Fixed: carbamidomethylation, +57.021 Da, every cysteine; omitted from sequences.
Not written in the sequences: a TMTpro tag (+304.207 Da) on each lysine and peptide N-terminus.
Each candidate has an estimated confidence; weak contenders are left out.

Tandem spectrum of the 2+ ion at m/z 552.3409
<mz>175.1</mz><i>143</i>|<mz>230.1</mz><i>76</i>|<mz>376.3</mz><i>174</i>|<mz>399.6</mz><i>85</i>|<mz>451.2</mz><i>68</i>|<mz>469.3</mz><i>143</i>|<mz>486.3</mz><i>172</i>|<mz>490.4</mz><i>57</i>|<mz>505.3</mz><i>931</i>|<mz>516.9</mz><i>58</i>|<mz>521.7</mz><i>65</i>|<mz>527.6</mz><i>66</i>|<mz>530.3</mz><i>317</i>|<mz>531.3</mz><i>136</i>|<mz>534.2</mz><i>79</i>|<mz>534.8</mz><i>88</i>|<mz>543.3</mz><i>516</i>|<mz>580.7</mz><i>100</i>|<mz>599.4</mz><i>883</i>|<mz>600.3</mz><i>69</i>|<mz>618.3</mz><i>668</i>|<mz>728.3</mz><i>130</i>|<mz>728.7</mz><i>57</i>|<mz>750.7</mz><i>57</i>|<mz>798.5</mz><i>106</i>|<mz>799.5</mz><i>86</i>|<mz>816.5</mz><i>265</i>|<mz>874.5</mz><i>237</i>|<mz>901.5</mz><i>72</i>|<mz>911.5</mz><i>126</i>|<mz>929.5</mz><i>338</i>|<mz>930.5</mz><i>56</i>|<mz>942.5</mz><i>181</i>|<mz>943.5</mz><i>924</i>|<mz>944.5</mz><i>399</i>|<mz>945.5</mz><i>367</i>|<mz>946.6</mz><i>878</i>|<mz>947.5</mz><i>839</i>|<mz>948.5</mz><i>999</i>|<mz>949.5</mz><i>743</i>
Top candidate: AELPTLR
Assignment confidence: almost certain
Monoisotopic mass: 1102.6671 Da | Precursor mass error: +0.1 ppm | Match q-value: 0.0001 | Source protein: Acetoacetyl-CoA synthetase (KY5_1122c, A0A291Q302) | Stretches of unproven order: P4-T5
Matched peaks:
- 175.1: y1
- 486.3: y4
- 599.4: y5
- 728.3: y6
- 376.3: b1
- 505.3: b2
- 618.3: b3
- 816.5: b5
- 929.5: b6
- 469.3: y4-NH3
- 798.5: b5-H2O
- 911.5: b6-H2O
- 901.5: a6
- 543.3: precursor-H2O 2+
- 930.5: b6 isotope

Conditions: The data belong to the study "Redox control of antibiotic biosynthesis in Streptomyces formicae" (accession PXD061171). The analysed material came from Streptomyces formicae. Conditions of this sample: material: whole-cell biomass; medium: SFM agar; time: 5 days growth. Proteins were digested with trypsin. Fragmentation by CID; spectra measured on Orbitrap Eclipse. MS2 resolution: low (0.5 m/z tolerance).